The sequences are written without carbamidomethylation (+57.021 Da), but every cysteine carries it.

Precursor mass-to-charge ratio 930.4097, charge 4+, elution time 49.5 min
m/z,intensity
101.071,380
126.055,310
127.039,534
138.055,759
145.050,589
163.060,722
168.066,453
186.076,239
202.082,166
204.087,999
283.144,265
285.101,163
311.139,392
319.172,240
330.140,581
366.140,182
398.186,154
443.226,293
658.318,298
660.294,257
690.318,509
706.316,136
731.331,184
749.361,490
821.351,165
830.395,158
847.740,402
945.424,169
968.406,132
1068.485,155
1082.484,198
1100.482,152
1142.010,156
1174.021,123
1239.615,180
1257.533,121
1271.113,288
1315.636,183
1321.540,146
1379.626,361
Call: none found
Neutral mass: 3717.610 Da

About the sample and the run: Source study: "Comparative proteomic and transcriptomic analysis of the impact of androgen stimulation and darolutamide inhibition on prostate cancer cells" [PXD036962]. The analysed material came from Homo sapiens. The peptides result from digestion with trypsin. Recorded with HCD fragmentation (instrument: Q Exactive Plus).